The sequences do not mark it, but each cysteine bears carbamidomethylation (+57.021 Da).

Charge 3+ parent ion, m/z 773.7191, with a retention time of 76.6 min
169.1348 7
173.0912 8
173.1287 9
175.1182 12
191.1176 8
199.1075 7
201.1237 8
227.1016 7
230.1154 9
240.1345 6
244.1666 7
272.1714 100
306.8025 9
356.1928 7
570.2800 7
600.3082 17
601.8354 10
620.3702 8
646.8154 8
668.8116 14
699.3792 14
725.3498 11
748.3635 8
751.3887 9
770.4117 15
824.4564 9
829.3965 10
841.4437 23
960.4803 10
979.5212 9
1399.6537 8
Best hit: [+42.0106]-MEPLHKDAETAAAAAAVAAADPR
Probability: 0.90
PTMs: acetylation on the N-terminus | Cleavages seen: 7 of 22 | From protein: Protein stum homolog (Stum, Q0VBF8) | Neutral mass: 2318.135 Da | Stretches of unproven order: M1-A12, A18-D21
Assigned peaks: 175.1182 is y1 | 272.1714 is y2 | 600.3082 is y6 | 699.3792 is y7 | 770.4117 is y8 | 841.4437 is y9 | 668.8116 is b12++ | 173.0912 is int TA | 199.1075 is int EP-CO | 227.1016 is int EP

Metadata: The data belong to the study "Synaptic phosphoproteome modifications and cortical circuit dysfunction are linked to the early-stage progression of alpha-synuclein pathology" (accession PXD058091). The sample material stems from Mus musculus. Conditions of this sample: strain: C57; material: sensorimotor cortex homogenate; treatment: alpha-synuclein preformed fibrils; time: 3 months post-injection; extract: phosphopeptide enrichment (PolyMAC). Enzymatic digestion was performed using trypsin. The spectra come from Orbitrap Fusion Lumos, and fragmentation was by HCD.